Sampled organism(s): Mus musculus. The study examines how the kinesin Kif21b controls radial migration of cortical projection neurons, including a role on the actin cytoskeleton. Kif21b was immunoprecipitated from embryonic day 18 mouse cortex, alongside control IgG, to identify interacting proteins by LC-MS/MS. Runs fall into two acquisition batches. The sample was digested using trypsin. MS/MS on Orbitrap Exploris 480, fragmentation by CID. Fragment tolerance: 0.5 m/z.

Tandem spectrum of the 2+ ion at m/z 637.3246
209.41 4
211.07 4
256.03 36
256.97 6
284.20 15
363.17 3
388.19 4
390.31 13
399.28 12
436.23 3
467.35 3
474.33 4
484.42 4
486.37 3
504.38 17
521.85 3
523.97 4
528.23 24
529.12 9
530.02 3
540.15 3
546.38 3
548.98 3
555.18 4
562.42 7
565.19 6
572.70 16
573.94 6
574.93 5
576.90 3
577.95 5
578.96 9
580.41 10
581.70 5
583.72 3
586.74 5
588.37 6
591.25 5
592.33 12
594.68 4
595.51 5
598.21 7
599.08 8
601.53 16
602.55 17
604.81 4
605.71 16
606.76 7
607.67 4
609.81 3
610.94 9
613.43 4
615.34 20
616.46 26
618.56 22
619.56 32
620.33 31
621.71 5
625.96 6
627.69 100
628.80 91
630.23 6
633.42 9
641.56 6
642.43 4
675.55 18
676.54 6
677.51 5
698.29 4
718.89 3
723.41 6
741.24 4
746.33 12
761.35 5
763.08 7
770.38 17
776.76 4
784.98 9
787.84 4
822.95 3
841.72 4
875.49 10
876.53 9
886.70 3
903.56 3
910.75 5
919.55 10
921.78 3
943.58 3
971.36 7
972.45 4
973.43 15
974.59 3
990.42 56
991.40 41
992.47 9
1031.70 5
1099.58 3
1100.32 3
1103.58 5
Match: [+57.0215]-LIDELENSQR
P(correct): 0.75
Fragment ions: 256.03 [a2], 284.20 [b2], 390.31 [y3], 399.28 [b3], 504.38 [y4], 528.23 [b4], 529.12 [b4 13C], 615.34 [y5-H2O], 633.42 [y5], 746.33 [y6], 770.38 [b6], 875.49 [y7], 973.43 [y8-NH3], 974.59 [y8-NH3 13C], 990.42 [y8], 991.40 [y8 13C], 1099.58 [b9], 1103.58 [y9]